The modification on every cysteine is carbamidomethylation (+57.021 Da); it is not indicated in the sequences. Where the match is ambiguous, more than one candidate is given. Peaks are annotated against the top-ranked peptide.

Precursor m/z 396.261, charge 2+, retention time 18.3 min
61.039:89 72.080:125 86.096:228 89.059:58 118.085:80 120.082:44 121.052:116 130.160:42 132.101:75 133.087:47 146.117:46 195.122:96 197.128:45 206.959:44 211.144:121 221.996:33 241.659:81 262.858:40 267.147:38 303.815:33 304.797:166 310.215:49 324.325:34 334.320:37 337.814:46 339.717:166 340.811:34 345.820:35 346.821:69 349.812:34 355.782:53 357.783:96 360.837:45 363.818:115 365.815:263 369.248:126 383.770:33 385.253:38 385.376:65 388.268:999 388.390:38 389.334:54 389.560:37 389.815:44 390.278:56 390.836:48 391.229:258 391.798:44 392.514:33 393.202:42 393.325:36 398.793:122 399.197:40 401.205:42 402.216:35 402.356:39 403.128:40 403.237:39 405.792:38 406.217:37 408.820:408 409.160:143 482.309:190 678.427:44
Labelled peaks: {"imm(V)": 72.08, "imm(L/I)": 86.10, "b2": 211.14, "y4++": 241.66, "b3": 310.22, "y6++": 339.72, "y3": 385.25, "y4": 482.31, "y6": 678.43}
Possible peptides: {"LPVPPLR": 0.75}
Observed mass: 790.507 Da

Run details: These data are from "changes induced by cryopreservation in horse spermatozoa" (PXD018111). The biological source of the sample is Equus caballus. The study examines how cryopreservation changes the proteome of stallion spermatozoa. It uses a split-sample design: each ejaculate was divided into a fresh aliquot and a frozen-thawed aliquot. Samples were pooled per stallion before LC-MS/MS proteomics. Sample details: material: spermatozoa; method: UHPLC-Q-TOF MS/MS, positive mode. The digest was prepared with trypsin. These are CID spectra.